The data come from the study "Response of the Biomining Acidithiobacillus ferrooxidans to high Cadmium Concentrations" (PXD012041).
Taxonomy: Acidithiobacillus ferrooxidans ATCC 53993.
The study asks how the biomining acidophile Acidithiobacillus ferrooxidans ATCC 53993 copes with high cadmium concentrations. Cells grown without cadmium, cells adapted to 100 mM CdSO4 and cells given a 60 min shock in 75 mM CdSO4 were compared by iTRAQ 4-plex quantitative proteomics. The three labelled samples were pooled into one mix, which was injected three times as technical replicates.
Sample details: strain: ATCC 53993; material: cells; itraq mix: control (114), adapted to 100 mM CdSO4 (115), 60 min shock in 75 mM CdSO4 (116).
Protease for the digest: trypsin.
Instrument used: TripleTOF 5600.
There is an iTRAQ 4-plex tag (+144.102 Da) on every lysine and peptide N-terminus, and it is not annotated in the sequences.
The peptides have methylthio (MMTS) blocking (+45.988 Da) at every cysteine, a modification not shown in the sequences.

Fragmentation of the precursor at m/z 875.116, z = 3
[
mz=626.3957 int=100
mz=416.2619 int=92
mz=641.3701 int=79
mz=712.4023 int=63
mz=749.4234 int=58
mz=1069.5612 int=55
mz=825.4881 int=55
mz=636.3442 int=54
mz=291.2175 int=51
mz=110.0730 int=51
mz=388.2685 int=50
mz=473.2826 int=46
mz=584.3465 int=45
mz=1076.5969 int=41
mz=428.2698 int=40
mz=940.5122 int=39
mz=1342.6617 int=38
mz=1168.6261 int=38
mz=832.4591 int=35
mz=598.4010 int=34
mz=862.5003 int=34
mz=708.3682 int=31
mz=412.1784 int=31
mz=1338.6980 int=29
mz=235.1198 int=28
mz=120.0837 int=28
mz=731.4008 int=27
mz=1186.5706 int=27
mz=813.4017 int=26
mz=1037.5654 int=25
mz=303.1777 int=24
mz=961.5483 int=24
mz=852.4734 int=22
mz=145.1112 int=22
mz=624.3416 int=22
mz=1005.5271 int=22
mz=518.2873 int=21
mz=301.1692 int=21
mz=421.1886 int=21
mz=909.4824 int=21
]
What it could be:
* TGIPLPEGQCVGIVEDLAGPALAGR (0.98)
Modified residues: only the fixed ones
Elemental formula: C111[13C]3H191N30[15N]O35S2
Calculated mass: 2622.3631 Da
Bonds covered: 14 of 24
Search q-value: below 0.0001
From protein: M61 family peptidase (DN052_15120, A0A2W1JZU6)
Residues: 412-436
Observed mass: 2622.326 Da
Residues the ladder does not order: T1-G2, P4-L5, P6-E7, G8-Q9, V11-G12, P20-R25
Ions assigned: 584.3465 is y(6); 641.3701 is y(7); 712.4023 is y(8); 825.4881 is y(9); 940.5122 is y(10); 1069.5612 is y(11); 1168.6261 is y(12); 303.1777 is b(2); 416.2619 is b(3); 626.3957 is b(5); 852.4734 is b(7); 1037.5654 is b(9); 1186.5706 is b(10); 1342.6617 is b(12); 624.3416 is y(7)-17; 388.2685 is a(3); 598.4010 is a(5); 412.1784 is int PEGQ